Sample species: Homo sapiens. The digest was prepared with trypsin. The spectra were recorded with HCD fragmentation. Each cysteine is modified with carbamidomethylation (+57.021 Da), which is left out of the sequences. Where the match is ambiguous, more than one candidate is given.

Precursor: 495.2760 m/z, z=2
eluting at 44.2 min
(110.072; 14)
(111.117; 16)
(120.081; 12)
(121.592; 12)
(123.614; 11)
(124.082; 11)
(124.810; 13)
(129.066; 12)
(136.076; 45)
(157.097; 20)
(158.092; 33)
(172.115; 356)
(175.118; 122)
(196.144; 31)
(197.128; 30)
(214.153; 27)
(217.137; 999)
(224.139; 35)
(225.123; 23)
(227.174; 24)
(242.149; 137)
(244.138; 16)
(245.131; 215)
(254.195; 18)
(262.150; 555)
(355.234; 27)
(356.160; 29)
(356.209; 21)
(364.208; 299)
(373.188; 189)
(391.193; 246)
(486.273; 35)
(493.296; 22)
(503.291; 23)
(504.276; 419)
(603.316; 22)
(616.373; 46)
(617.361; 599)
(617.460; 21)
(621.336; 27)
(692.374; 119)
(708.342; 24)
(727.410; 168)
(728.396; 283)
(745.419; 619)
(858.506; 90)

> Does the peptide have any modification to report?
Yes, list deamidation on Q6.

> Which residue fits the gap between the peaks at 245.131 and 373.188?
Between the peaks lies a gap of 128.057, matching glutamine (Q), for which the residue mass is 128.059.

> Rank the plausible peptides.
- MLQLIQ[+0.9840]SR [very strong, 99%]

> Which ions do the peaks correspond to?
y1 (175.118) | y2 (262.150) | y3 (391.193) | y4 (504.276) | y5 (617.361) | y6 (745.419) | y7 (858.506) | b2 (245.131) | b3 (373.188) | b4 (486.273) | b6 (728.396) | y1-NH3 (158.092) | y2-H2O (244.138) | y6-H2O (727.410) | y6-H2O++ (364.208) | b3-NH3 (356.160) | a2 (217.137) | int. LQ-CO (214.153) | int. LI (227.174) | int. LQ (242.149) | int. LQL (355.234)

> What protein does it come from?
Endoplasmic reticulum-Golgi intermediate compartment protein 2 (ERGIC2, Q96RQ1), residues 126 to 133.

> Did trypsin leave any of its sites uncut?
There are none.